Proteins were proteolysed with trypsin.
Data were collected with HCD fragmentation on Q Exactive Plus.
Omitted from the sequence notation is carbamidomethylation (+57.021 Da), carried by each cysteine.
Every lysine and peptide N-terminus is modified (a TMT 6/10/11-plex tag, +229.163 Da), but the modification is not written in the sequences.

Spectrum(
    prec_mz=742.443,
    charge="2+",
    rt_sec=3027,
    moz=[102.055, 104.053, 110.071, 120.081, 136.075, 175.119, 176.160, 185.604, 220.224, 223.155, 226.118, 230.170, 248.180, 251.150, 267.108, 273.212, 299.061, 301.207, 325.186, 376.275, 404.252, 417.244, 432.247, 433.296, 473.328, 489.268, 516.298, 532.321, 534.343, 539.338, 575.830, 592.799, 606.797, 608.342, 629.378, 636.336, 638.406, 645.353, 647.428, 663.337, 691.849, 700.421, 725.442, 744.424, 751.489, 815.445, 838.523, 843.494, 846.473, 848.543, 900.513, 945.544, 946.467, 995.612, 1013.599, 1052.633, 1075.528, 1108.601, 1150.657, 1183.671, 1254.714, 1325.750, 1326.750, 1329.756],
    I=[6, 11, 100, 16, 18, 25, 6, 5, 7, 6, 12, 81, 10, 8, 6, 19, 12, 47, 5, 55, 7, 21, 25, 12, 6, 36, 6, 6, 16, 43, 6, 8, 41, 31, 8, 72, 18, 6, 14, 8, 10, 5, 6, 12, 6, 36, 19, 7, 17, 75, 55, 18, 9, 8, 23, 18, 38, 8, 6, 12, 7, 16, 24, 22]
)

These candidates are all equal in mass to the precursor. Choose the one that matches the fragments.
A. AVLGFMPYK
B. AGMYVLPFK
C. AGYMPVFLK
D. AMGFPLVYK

Candidate D: AMGFPLVYK. The counts of b and y ions that match are 6 for A, 6 for B, 4 for C and 15 for D.

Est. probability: 0.99
Annotation: 376.28 [y1], 539.34 [y2], 638.41 [y3], 751.49 [y4], 848.54 [y5], 995.61 [y6], 1052.63 [y7], 1183.67 [y8], 301.21 [b1], 432.25 [b2], 489.27 [b3], 636.34 [b4], 846.47 [b6], 945.54 [b7], 1108.60 [b8], 273.21 [a1], 404.25 [a2], 608.34 [a4], 104.05 [immonium M], 120.08 [immonium F], 136.08 [immonium Y], 230.17 [intact tag]
Probably co-isolated: AQSLADMEHLGVVIDLER (3+), giving 175.12 [y1], 417.24 [y3], 516.30 [b3], 629.38 [b4], 645.35 [y5], 700.42 [b5], 744.42 [y6], 815.45 [b6], 843.49 [y7], 900.51 [y8], 1013.60 [y9], 1075.53 [b8], 1150.66 [y10]